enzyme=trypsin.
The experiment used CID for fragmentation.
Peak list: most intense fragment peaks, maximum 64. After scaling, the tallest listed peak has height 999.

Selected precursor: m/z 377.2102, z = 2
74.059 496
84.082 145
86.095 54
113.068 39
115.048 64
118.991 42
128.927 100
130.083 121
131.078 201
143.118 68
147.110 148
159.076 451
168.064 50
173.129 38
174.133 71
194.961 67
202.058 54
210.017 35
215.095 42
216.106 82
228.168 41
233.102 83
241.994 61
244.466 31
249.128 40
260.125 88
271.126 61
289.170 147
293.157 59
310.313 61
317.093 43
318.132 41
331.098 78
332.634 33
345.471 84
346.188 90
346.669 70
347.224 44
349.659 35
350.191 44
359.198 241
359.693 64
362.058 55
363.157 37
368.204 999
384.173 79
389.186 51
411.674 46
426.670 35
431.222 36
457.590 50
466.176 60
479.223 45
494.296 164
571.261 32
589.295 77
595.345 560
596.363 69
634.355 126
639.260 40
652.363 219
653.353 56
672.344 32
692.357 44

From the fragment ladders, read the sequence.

The precursor's neutral mass is 752.406 Da, given m/z 377.2102 and charge 2+.

Reading from the C-terminal end, the y series starts at water plus a proton (19.018):
y1 147.110: +128.092 = K
y3 347.224: +200.114 = possibly L/I + S, or T + V
y4 494.296: +147.072 = F
y5 595.345: +101.049 = T
y6 652.363: +57.018 = G
Last y ion to MH+: 101.05 = T

For the b series, read from the N-terminus and start from a proton (1.007):
b2 159.076: +158.069 = possibly A + S, or G + T
b3 260.125: +101.049 = T

Putting the steps together: TGTF<200.114>K. This is not a full sequence.

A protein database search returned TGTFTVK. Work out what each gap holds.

200.114: TV, 200.116 by calculation
Peptide mass: 752.407 Da (calculated).

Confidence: secure, 98%
Labelled peaks: 74.059 = a1 | 147.110 = y1 | 159.076 = b2 | 228.168 = y2-H2O | 260.125 = b3 | 289.170 = y5-H2O 2+ | 347.224 = y3 | 368.204 = prec-H2O 2+ | 389.186 = b4-H2O | 494.296 = y4 | 589.295 = b6-H2O | 595.345 = y5 | 634.355 = y6-H2O | 652.363 = y6